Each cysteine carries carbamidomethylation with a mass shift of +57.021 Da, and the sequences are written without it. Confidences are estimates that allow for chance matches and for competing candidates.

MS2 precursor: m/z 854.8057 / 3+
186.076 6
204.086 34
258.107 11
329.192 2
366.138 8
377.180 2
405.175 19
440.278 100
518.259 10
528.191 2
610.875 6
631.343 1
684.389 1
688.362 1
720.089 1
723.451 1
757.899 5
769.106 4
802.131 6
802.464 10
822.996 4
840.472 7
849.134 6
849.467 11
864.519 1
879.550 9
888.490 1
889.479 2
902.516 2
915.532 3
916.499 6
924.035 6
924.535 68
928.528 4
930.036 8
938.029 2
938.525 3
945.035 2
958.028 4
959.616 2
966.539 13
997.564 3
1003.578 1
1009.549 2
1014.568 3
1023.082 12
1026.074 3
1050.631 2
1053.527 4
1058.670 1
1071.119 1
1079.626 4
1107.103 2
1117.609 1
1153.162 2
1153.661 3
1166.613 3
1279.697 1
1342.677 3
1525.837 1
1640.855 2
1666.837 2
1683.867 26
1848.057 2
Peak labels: {"329.19": "y3+ +PGR", "879.55": "y8+", "440.28": "y8++", "610.88": "y11++ +IID", "902.52": "y16++", "938.03": "y17++ +A", "966.54": "y18++ +G", "1023.08": "y19++ +I", "1079.63": "y20++ +I", "720.09": "y20+++", "1153.16": "y21++ +F", "769.11": "y21+++", "802.13": "y22+++ +V", "258.11": "b2+ +(carb)-N(deam)V", "405.18": "b3+ +F", "518.26": "b4+ +I", "631.34": "b5+ +I", "688.36": "b6+ +G", "1342.68": "b12+", "1683.87": "b15+ +IID", "1117.61": "b20++", "958.03": "y18-NH3++", "1014.57": "y19-NH3++", "1071.12": "y20-NH3++", "1666.84": "b15-NH3+", "377.18": "a3+", "849.13": "prec-NH3+++", "802.46": "y22+++ 13C", "849.47": "prec-NH3+++ 13C", "938.53": "y17++ 13C", "1153.66": "y21++ 13C"}
Best candidate: (carb)-N(deam)VFIIGATNRPDIIDPAILRPGR
Confidence: good
Modifications: carbamylation on the N-terminus and deamidation on N1; Elemental formula: C114H188N34O33; Mass error: -4.9 ppm; Share of listed intensity explained: 59%; Backbone bonds with an ion: 10 of 22; Source protein: Transitional endoplasmic reticulum ATPase (VCP, P55072); Position in protein: 616-638; Observed mass: 2561.395 Da; Order not shown by the fragments: T8-D12, I13-D15, P16-R20, P21-R23

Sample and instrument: Sample: Homo sapiens. Recorded for this sample: strain: BT-474; material: cultured breast cancer cells; extract: full proteome, hydrophilic strong anion exchange fractionation; fraction: 4. Proteins were subjected to digestion with trypsin. MS2 fragmentation method: HCD.